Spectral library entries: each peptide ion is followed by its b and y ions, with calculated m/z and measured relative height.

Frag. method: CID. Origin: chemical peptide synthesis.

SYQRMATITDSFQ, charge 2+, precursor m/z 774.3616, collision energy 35
251.103 1 b2
294.145 8 y2
369.174 1 b6 2+
379.161 1 b3
381.177 5 y3
476.239 2 b8 2+
496.204 7 y4
526.763 1 b9 2+
535.262 1 b4
584.277 5 b10 2+
585.285 1 y10 2+
597.251 56 y5
627.793 7 b11 2+
649.314 1 y11 2+
666.303 5 b5
701.327 26 b12 2+
710.336 15 y6
737.340 13 b6
811.383 6 y7
838.388 14 b7
882.420 2 y8
951.472 100 b8
1052.519 21 b9
1167.546 14 b10
1169.562 1 y10
1254.578 13 b11
1297.620 1 y11
1401.647 27 b12

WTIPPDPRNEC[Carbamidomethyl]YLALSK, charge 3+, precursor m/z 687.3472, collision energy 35
234.145 1 y2
288.134 3 b2
347.229 1 y3
401.218 2 b3
418.266 1 y4
482.256 1 b8 2+
492.247 1 y8 2+
498.271 1 b4
531.350 1 y5
539.277 1 b9 2+
595.324 2 b5
627.319 1 y10 2+
675.845 38 y11 2+
683.814 1 b11 2+
694.413 1 y6
710.351 13 b6
733.359 1 y12 2+
781.885 4 y13 2+
807.404 1 b7
821.888 1 b13 2+
830.412 100 y14 2+
854.444 1 y7
857.406 3 b14 2+
886.954 26 y15 2+
913.948 1 b15 2+
937.477 4 y16 2+
957.464 1 b16 2+
963.505 2 b8
983.487 1 y8
1077.548 1 b9
1097.530 1 y9
1206.590 1 b10
1350.683 1 y11
1366.621 1 b11

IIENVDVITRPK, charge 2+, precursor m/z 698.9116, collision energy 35
227.175 7 b2
244.166 11 y2
356.218 3 b3
357.237 4 y6 2+
400.267 11 y3
414.751 1 y7 2+
464.285 2 y8 2+
470.261 9 b4
501.314 31 y4
521.306 22 y9 2+
569.329 16 b5
577.332 12 b10 2+
585.828 67 y10 2+
614.398 46 y5
642.370 29 y11 2+
684.356 15 b6
713.467 45 y6
783.425 8 b7
828.494 100 y7
896.509 4 b8
927.562 25 y8
997.556 2 b9
1041.605 25 y9
1153.658 40 b10
1170.648 38 y10
1250.710 1 b11
1283.732 1 y11

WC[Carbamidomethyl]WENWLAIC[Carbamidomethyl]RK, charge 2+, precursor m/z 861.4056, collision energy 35
303.214 7 y2
347.117 30 b2
463.245 47 y3
533.197 16 b3
576.329 58 y4
595.311 19 y9 2+
647.366 100 y5
662.239 17 b4
688.351 63 y10 2+
760.450 58 y6
768.366 48 y11 2+
776.282 46 b5
788.353 36 b11 2+
946.529 46 y7
962.361 12 b6
1060.572 61 y8
1075.445 18 b7
1146.483 13 b8
1189.615 37 y9
1259.567 5 b9
1375.694 57 y10
1419.597 4 b10
1535.725 3 y11
1575.698 9 b11

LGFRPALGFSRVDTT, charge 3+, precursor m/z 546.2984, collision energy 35
171.113 2 b2
221.113 7 y2
237.645 1 b4 2+
286.171 1 b5 2+
296.158 1 y5 2+
318.181 6 b3
321.690 2 b6 2+
336.140 3 y3
339.674 1 y6 2+
378.232 22 b7 2+
406.742 26 b8 2+
413.209 15 y7 2+
435.209 3 y4
441.719 16 y8 2+
474.282 2 b4
480.277 38 b9 2+
498.261 5 y9 2+
523.793 14 b10 2+
533.780 1 y10 2+
571.335 1 b5
582.306 2 y11 2+
591.310 7 y5
601.843 21 b11 2+
642.372 11 b6
651.378 35 b12 2+
660.357 18 y12 2+
678.342 30 y6
708.891 54 b13 2+
733.891 29 y13 2+
755.456 23 b7
759.415 100 b14 2+
762.402 23 y14 2+
812.478 20 b8
825.410 10 y7
882.432 15 y8
959.546 2 b9
995.516 1 y9
1046.578 1 b10
1066.553 1 y10
1163.605 1 y11

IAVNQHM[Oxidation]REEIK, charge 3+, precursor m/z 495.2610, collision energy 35
147.113 1 y1
185.128 7 b2
195.123 1 y3 2+
260.197 13 y2
284.197 1 b3
389.239 1 y3
398.240 1 b4
411.213 2 y6 2+
479.742 4 y7 2+
483.751 3 b8 2+
518.282 1 y4
526.298 1 b5
543.772 2 y8 2+
548.272 2 b9 2+
600.793 22 y9 2+
612.793 42 b10 2+
650.327 100 y10 2+
663.357 2 b6
669.335 5 b11 2+
674.383 1 y5
685.846 56 y11 2+
810.393 1 b7
821.419 1 y6
958.477 1 y7
966.494 1 b8
1224.579 1 b10

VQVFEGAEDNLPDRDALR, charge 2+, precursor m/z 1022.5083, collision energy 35
288.203 1 y2
327.203 5 b3
359.240 39 y3
474.267 33 y4
474.271 33 b4
535.291 31 y9 2+
592.805 14 y10 2+
603.314 8 b5
630.368 51 y5
657.326 2 y11 2+
660.335 2 b6
692.844 4 y12 2+
721.355 100 y13 2+
731.372 10 b7
745.395 2 y6
842.448 12 y7
843.392 7 b15 2+
859.411 13 y15 2+
860.415 11 b8
908.945 21 y16 2+
935.453 1 b17 2+
955.532 8 y8
975.442 28 b9
1069.575 86 y9
1089.485 5 b10
1184.602 13 y10
1202.569 20 b11
1299.622 1 b12
1313.644 1 y11
1384.682 1 y12
1414.649 8 b13
1441.703 3 y13
1570.746 6 y14
1570.750 6 b14
1685.777 54 b15
1717.814 1 y15
1756.814 4 b16
1816.882 1 y16
1869.898 14 b17

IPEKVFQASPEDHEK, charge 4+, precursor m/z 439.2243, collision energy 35
147.113 1 y1
207.111 1 y3 2+
211.144 1 b2
252.117 1 y6 3+
264.624 3 y4 2+
276.155 1 y2
281.128 1 y7 3+
284.179 1 b5 2+
329.146 1 y5 2+
347.493 1 y9 3+
357.713 1 b6 2+
377.672 3 y6 2+
396.516 1 y10 3+
413.214 1 y3
421.188 6 y7 2+
456.707 1 y8 2+
457.261 1 b8 2+
468.282 3 b4
472.237 1 y12 3+
500.777 1 b9 2+
515.251 4 y13 3+
520.736 1 y9 2+
528.241 3 y4
547.602 100 y14 3+
567.350 1 b5
594.270 1 y10 2+
613.824 2 b11 2+
657.284 1 y5
707.852 1 y12 2+
714.419 1 b6
739.867 1 b13 2+
754.337 5 y6
772.373 1 y13 2+
841.369 1 y7
842.477 1 b7
912.406 1 y8
913.514 1 b8
1000.546 1 b9

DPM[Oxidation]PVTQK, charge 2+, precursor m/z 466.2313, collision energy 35
147.113 3 y1
213.087 3 b2
238.147 1 y4 2+
275.171 2 y2
286.674 1 y5 2+
360.122 59 b3
360.191 59 y6 2+
376.219 16 y3
408.718 100 y7 2+
457.175 80 b4
475.287 2 y4
556.244 11 b5
572.340 77 y5
657.291 3 b6
719.376 11 y6
785.350 7 b7
816.428 1 y7

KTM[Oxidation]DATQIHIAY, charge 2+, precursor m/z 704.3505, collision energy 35
230.150 1 b2
253.118 2 y2
366.202 2 y3
372.706 1 y6 2+
377.185 1 b3
423.229 1 y7 2+
453.223 2 b8 2+
492.212 9 b4
503.261 11 y4
516.261 3 y9 2+
521.753 77 b9 2+
563.249 5 b5
578.295 76 b10 2+
613.814 100 b11 2+
616.345 5 y5
640.303 9 y11 2+
664.297 8 b6
744.404 4 y6
792.356 6 b7
845.452 3 y7
905.440 19 b8
916.489 7 y8
1031.516 1 y9
1042.499 8 b9
1155.583 1 b10
1178.551 1 y10
1226.620 2 b11
1279.599 8 y11